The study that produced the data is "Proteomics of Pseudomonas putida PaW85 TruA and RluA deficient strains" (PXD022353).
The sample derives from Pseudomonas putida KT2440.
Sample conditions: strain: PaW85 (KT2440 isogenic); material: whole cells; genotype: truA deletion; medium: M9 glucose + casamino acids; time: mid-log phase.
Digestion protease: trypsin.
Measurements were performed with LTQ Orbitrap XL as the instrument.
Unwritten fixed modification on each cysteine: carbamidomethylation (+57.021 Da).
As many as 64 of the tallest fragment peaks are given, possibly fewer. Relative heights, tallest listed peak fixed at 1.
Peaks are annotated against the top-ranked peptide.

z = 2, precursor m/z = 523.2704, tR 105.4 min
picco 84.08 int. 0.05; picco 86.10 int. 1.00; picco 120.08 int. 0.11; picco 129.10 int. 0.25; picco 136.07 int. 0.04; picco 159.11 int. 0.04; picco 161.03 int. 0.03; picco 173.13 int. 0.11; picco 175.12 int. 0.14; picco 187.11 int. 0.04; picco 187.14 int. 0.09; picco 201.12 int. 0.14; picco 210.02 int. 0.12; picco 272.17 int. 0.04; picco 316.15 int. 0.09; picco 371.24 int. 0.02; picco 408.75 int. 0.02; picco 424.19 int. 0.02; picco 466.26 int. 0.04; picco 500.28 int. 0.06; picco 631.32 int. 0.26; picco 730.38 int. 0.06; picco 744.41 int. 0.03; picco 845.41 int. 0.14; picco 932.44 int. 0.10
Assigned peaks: 175.12 is y1 +R; 272.17 is y2 +P; 371.24 is y3 +V; 500.28 is y4 +E; 631.32 is y5 +M; 730.38 is y6 +V; 845.41 is y7 +N[+0.9840]; 932.44 is y8 +S; 201.12 is b2 +LS; 316.15 is b3 +N[+0.9840]; 173.13 is a2; 86.10 is L/I immonium
Assignment: LSN[+0.9840]VMEVPR (confidence 99%)
Precursor mass error: -1.1 ppm
Intensity explained: 71%
Taxon: Pseudomonas putida
Precursor neutral mass: 1044.526 Da
Stretches of unproven order: none